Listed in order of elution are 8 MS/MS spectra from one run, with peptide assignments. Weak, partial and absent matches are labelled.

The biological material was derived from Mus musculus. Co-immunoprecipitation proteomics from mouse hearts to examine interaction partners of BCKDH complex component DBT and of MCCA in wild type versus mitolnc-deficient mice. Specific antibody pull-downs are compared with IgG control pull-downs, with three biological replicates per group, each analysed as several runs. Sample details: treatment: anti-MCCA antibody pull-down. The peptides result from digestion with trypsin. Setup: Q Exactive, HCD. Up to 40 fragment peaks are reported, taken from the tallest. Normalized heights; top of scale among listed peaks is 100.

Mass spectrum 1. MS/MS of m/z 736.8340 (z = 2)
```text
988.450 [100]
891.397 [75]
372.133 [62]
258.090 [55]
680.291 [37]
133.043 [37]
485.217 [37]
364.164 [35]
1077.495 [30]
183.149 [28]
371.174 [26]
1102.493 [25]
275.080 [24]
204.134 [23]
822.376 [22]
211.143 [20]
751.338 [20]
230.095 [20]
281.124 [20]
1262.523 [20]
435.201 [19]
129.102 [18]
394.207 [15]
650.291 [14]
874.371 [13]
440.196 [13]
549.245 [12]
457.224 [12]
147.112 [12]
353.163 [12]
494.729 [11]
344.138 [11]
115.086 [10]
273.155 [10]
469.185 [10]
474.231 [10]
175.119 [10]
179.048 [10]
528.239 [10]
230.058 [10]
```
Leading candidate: LPC[Carbamidomethyl]NPC[Carbamidomethyl]ATKWEP (confidence 0.90)
PTMs: carbamidomethylation on C3 and carbamidomethylation on C6 | Intensity explained: 65% | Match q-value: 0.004 | Protein's organism: Mus musculus | Peptide ends: one end was not made by the enzyme
Identified fragments: 988.450 is y8, 891.397 is y7, 372.133 is internal PC[Carbamidomethyl]N, 258.090 is internal PC[Carbamidomethyl], 680.291 is y11^2, 133.043 is immonium C(cam), 485.217 is b4, 183.149 is a2, 371.174 is b3, 1102.493 is y9, 275.080 is internal C[Carbamidomethyl]N, 211.143 is b2, 230.095 is internal PC[Carbamidomethyl]-28, 1262.523 is y10, 874.371 is y7-17, 457.224 is a4, 353.163 is b3-18, 494.729 is y8^2, 469.185 is internal PC[Carbamidomethyl]NP

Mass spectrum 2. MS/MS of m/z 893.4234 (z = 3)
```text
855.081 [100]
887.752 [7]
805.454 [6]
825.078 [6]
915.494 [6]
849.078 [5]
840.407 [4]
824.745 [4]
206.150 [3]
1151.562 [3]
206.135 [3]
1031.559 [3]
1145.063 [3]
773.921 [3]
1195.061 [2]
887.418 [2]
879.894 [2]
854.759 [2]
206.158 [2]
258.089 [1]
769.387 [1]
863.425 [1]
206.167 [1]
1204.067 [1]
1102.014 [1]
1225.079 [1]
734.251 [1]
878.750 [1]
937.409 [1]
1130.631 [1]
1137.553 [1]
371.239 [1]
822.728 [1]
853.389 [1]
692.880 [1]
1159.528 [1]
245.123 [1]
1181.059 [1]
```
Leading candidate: DPC[Carbamidomethyl]C[Carbamidomethyl]C[Carbamidomethyl]RPVSS[Dehydrated]TQTVSRPVTFVSR (confidence 0.15) or DPC[Carbamidomethyl]C[Carbamidomethyl]C[Carbamidomethyl]RPVSST[Dehydrated]QTVSRPVTFVSR (confidence 0.10) or DPC[Carbamidomethyl]C[Carbamidomethyl]C[Carbamidomethyl]RPVSSTQT[Dehydrated]VSRPVTFVSR (confidence 0.10) or anything else (confidence 0.65)
Identified fragments under the best match: 855.081 is y22^3, 887.752 is p-17^3, 805.454 is y7, 915.494 is y17^2, 1031.559 is y9-17, 1145.063 is y20-17^2, 773.921 is y14^2, 887.418 is p-18^3, 769.387 is y20^3, 1225.079 is y21-17^2, 937.409 is b16^2, 1130.631 is y10-17, 822.728 is y21^3, 1159.528 is b20^2, 245.123 is y2-17

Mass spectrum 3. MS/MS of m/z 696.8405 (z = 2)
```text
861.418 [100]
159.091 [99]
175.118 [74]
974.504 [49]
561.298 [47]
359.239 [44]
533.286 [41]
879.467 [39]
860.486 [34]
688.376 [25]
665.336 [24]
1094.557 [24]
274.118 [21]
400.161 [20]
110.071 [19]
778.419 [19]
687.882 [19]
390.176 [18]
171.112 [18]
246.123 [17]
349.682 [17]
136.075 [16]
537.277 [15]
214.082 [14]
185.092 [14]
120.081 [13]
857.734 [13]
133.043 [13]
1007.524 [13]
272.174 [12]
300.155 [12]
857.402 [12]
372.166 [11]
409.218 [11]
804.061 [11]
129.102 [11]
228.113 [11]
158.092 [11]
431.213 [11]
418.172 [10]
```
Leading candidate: GSSWLYHSDAIR as its M+1 isotope (confidence 0.99)
PTMs: none | Intensity explained: 60% | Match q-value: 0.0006 | Protein's organism: Mus musculus
Identified fragments: 861.418 is y7, 159.091 is immonium W, 175.118 is y1, 974.504 is y8, 561.298 is y5, 359.239 is y3, 274.118 is internal SW, 400.161 is b4-18, 110.071 is immonium H, 390.176 is a4, 246.123 is internal SW-28, 349.682 is y6^2, 136.075 is immonium Y, 214.082 is b3-18, 300.155 is internal DAI, 158.092 is y1-17, 431.213 is y7^2, 418.172 is b4

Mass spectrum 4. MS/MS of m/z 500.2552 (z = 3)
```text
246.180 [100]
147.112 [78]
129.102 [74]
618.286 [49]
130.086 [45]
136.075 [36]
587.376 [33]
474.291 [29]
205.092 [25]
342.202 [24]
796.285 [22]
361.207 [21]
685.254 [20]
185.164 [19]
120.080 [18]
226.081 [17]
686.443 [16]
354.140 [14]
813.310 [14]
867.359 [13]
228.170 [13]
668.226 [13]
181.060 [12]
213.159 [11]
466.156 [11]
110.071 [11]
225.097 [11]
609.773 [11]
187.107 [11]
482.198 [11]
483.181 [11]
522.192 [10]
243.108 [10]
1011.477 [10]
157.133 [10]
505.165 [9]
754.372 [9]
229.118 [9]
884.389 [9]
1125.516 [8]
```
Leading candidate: QNQEYQVLLDVK plus a sodium ion in place of a proton (+21.982 Da), site not determined (confidence 0.90)
Identified fragments: 246.180 is y2, 147.112 is y1, 129.102 is y1-18, 130.086 is y1-17, 136.075 is immonium Y, 587.376 is y5, 474.291 is y4, 342.202 is internal LLD, 796.285 is b6-17, 361.207 is y3, 685.254 is b5, 185.164 is internal VL-28, 226.081 is b2-17, 686.443 is y6, 354.140 is b3-17, 813.310 is b6, 228.170 is y2-18, 668.226 is b5-17, 213.159 is internal VL, 225.097 is b2-18, 522.192 is b4, 243.108 is b2, 505.165 is b4-17, 229.118 is internal LD

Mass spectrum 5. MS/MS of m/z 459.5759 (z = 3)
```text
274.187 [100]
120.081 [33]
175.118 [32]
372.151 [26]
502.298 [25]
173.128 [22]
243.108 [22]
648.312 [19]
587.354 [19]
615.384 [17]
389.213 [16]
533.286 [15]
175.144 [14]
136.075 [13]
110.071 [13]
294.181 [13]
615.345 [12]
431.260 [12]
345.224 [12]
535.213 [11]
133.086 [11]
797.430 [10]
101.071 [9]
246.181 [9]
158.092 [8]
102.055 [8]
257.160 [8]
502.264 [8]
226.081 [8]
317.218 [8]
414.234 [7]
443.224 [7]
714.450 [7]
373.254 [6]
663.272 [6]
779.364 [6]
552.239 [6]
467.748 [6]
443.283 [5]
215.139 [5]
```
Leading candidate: NQEYQVLLDVR (confidence 0.99)
PTMs: none | Intensity explained: 53% | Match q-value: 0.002 | Peptide ends: one end was not made by the enzyme
Identified fragments: 274.187 is y2, 175.118 is y1, 372.151 is b3, 502.298 is y4, 243.108 is b2, 615.384 is y5, 389.213 is y3, 136.075 is immonium Y, 535.213 is b4, 101.071 is immonium Q, 158.092 is y1-17, 102.055 is immonium E, 257.160 is y2-17, 226.081 is b2-17, 714.450 is y6, 663.272 is b5

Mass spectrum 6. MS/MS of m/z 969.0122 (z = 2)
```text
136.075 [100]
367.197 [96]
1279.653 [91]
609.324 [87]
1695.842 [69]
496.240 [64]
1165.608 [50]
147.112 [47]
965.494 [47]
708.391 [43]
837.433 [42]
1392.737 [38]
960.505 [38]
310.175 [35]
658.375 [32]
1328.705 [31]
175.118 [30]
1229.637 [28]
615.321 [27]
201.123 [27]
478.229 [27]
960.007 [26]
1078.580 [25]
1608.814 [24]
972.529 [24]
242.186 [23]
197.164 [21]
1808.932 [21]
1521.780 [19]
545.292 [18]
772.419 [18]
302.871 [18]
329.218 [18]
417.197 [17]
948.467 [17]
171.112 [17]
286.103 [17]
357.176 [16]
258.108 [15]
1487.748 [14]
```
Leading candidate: VEKMRQSILE[Carbamidomethyl]GLSFSR (confidence 0.35) or anything else (confidence 0.65)
Identified fragments: 609.324 is y5, 496.240 is y4, 1165.608 is y10, 965.494 is y8, 960.505 is p-17^2, 1328.705 is b11, 175.118 is y1, 201.123 is a2, 478.229 is y4-18, 960.007 is p-18^2, 1078.580 is y9, 972.529 is b8, 772.419 is b6, 329.218 is a3, 948.467 is y8-17, 357.176 is internal LE[Carbamidomethyl]G

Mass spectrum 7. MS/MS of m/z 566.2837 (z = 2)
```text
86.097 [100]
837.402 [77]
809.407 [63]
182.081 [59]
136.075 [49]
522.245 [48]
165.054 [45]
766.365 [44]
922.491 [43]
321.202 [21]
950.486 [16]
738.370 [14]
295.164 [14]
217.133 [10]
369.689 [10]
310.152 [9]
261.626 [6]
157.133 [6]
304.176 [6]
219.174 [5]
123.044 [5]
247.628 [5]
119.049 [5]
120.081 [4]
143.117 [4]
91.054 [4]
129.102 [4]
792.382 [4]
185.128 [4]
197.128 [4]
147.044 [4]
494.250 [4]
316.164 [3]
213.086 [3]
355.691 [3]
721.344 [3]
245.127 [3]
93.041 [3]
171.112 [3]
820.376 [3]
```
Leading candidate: RYW[Oxidation]PFALY (confidence 0.70) or anything else (confidence 0.30)
Identified fragments: 86.097 is immonium L/I, 837.402 is b6, 809.407 is a6, 182.081 is y1, 136.075 is immonium Y, 522.245 is b3, 766.365 is b5, 922.491 is a7, 950.486 is b7, 738.370 is a5, 295.164 is y2, 217.133 is internal PF-28, 310.152 is b4^2, 157.133 is internal AL-28, 120.081 is immonium F, 185.128 is internal AL, 494.250 is a3, 316.164 is internal PFA, 245.127 is internal PF, 820.376 is b6-17

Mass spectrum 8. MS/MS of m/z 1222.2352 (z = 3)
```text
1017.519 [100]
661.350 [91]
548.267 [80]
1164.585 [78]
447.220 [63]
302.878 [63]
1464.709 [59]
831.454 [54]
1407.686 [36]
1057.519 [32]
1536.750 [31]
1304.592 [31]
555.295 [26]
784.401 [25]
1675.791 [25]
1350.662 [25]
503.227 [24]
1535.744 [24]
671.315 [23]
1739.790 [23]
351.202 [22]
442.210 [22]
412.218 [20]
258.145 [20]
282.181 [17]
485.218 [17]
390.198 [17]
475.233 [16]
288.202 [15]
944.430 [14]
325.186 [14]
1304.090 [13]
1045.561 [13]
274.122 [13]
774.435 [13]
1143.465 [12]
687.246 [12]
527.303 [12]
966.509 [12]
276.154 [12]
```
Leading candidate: AASC[Carbamidomethyl]LPALC[Carbamidomethyl]LPSGGFATSYGM[Oxidation]AGGWFGEGILTGNEK as its M+1 isotope (confidence 0.95)
PTMs: carbamidomethylation on C4, carbamidomethylation on C9 and oxidation on M21 | Intensity explained: 82% | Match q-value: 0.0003
Identified fragments: 1017.519 is y10, 661.350 is y6, 548.267 is y5, 1164.585 is y11, 447.220 is y4, 1464.709 is y14, 831.454 is y8, 1407.686 is y13, 1057.519 is b10, 1536.750 is y15 isotope, 1304.592 is y26^2 isotope, 555.295 is internal PALC[Carbamidomethyl]L, 784.401 is b8, 1350.662 is y12, 503.227 is b5, 1535.744 is y15, 671.315 is b7, 1739.790 is y17, 442.210 is internal C[Carbamidomethyl]LPA, 258.145 is y2-18, 282.181 is internal LPA, 485.218 is b5-18, 390.198 is y3, 475.233 is a5, 944.430 is b9, 1304.090 is y26^2, 274.122 is internal C[Carbamidomethyl]L, 774.435 is y7, 276.154 is y2